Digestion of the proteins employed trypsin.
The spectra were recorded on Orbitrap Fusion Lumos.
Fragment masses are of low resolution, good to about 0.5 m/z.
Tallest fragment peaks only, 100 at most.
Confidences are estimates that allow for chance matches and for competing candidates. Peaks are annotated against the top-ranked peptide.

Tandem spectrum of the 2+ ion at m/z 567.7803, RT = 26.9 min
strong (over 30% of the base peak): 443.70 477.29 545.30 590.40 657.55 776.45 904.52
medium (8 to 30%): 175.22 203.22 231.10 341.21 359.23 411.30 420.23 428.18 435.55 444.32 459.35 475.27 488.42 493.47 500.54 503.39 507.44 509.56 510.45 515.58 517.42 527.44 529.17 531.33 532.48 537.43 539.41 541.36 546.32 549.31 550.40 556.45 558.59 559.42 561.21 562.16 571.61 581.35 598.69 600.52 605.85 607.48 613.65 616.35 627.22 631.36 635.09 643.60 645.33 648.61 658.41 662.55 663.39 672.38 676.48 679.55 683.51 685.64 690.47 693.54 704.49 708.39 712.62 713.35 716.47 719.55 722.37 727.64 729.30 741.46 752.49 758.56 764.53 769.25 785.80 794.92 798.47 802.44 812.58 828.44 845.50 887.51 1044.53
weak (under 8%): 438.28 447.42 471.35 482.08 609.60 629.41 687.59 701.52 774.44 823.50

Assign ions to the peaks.
y1 175.22 | a2 203.22 | b2 231.10 | b3-18 341.21 | b3 359.23 | y4 420.23 | y5 477.29 | b4 545.30 | b4+i 546.32 | y6 590.40 | y7 776.45 | b7-18 798.47 | y8-17 887.51 | y8 904.52

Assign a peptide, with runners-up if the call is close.
TEQWIGTSGR [0.99]

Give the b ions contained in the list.
b2, b3 and b4.

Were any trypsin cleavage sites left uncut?
No missed sites.

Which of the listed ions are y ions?
y1, y4, y5, y6, y7 and y8.

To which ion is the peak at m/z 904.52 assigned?
m/z 904.52 is due to y8, that is, the last 8 residues (QWIGTSGR), charge 1+.